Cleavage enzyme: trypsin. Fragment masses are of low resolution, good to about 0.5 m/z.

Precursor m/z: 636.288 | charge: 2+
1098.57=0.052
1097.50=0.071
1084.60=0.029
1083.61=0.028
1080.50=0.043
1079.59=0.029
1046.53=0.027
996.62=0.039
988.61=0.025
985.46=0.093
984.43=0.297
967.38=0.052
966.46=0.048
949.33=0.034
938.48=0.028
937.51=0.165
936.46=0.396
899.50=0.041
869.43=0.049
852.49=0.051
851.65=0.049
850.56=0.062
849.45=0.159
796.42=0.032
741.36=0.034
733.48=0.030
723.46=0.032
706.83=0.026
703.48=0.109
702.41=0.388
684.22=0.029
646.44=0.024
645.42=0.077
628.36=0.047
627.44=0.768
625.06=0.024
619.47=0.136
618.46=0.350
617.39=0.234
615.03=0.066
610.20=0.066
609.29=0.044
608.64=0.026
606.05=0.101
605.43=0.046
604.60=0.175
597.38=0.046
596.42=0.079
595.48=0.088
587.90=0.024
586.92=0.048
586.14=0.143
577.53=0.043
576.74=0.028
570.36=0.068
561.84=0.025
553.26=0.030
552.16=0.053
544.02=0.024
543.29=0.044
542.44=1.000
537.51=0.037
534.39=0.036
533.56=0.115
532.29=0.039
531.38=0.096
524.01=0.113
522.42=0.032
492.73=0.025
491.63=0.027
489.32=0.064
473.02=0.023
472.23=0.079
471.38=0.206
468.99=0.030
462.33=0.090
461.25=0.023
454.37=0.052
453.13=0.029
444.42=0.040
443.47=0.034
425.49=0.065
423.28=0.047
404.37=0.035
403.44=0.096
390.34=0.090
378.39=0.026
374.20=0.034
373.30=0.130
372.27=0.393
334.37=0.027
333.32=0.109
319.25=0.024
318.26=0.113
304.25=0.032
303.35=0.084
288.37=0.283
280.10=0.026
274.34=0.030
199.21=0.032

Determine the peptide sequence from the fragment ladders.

The 2+ precursor at m/z 636.288 corresponds to a neutral mass of 1270.561 Da.

y series (read from the C-terminus; start 19.018, water plus a proton):
y2 288.37: +269.35 = a gap that could be L/I + R
y3 403.44: +115.07 = D
y4 531.38: +127.94 = K/Q
y5 645.42: +114.04 = N
y6 702.41: +56.99 = G
y7 849.45: +147.04 = a gap consistent with F, or M(+15.99)
y8 936.46: +87.01 = S
y9 1083.61: +147.15 = F
From the last y ion up to MH+: 187.96 = a gap that could be G + M, or S + T

b-ion ladder, read starting at the N-terminus, from a single proton (1.007):
b(n) 423.28: +422.27 = residues not identified by this step
b(n) 570.36: +147.08 = a gap consistent with F, or M(+15.99)
b(n) 741.36: +171.00 = a gap that could be G + N
b(n) 869.43: +128.07 = K/Q
b(n) 984.43: +115.00 = D
b(n) 1097.50: +113.07 = L/I
From the last b ion to the whole peptide (MH+ - H2O): 156.06 = R

These steps get as far as [187.96 Da]FS[147.08 Da]GN(K/Q)DLR, leaving the gaps open. I and L are not distinguished.

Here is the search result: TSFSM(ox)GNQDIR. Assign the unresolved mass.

The gap of 187.96 is TS, calculated 188.080.
The gap of 147.08 is M(ox), calculated 147.035.
The peptide's calculated mass is 1270.561 Da.

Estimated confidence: 99%
Matched peaks: 288.37 [y2], 318.26 [b3-H2O], 403.44 [y3], 404.37 [y3+i], 423.28 [b4], 531.38 [y4], 532.29 [y4+i], 533.56 [y9-H2O(2+)], 542.44 [y9(2+)], 570.36 [b5], 586.14 [y10(2+)], 609.29 [b6-H2O], 627.44 [prec-H2O(2+)], 645.42 [y5], 646.44 [y5+i], 702.41 [y6], 703.48 [y6+i], 741.36 [b7], 849.45 [y7], 850.56 [y7+i], 869.43 [b8], 936.46 [y8], 937.51 [y8+i], 966.46 [b9-H2O], 967.38 [b9-NH3], 984.43 [b9], 985.46 [b9+i], 1079.59 [b10-H2O], 1080.50 [b10-NH3], 1083.61 [y9], 1097.50 [b10], 1098.57 [b10+i]